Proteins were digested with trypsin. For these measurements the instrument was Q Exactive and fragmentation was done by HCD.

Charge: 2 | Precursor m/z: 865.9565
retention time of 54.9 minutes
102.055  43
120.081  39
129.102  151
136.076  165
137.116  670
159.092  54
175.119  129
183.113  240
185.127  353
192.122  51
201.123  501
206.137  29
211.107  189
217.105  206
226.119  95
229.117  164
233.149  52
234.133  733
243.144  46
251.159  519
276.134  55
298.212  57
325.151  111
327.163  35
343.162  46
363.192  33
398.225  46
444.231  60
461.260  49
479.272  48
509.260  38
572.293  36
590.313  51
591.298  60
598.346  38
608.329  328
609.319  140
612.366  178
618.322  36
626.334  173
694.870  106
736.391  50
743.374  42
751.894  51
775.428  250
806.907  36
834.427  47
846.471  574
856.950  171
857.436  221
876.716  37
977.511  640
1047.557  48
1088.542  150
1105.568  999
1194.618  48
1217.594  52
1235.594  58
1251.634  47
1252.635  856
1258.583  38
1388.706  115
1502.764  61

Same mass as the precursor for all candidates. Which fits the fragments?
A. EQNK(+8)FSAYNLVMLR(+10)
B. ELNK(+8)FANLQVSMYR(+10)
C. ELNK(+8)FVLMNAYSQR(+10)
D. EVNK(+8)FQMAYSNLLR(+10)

D fits best. Ion matches (b and y): 2 for A, 1 for B, 1 for C and 15 for D.

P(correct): 0.99
Peak annotations: a_1 at 102.06; immonium F at 120.08; immonium Y at 136.08; y_1 at 185.13; a_2 at 201.12; b_2-18 at 211.11; b_2 at 229.12; internal NK(+8) at 251.16; internal FQ at 276.13; y_2 at 298.21; b_3-18 at 325.15; b_3 at 343.16; internal NK(+8)F at 398.23; b_4-18 at 461.26; b_4 at 479.27; a_5 at 598.35; b_5-18 at 608.33; b_5-17 at 609.32; y_5 at 612.37; b_5 at 626.33; y_11^2 at 694.87; b_6-18 at 736.39; y_12-17^2 at 743.37; y_12^2 at 751.89; y_6 at 775.43; y_7 at 846.47; prec-18^2 at 856.95; prec-17^2 at 857.44; y_8 at 977.51; y_9-17 at 1088.54; y_9 at 1105.57; y_10-17 at 1235.59; y_10 at 1252.64; y_12 at 1502.76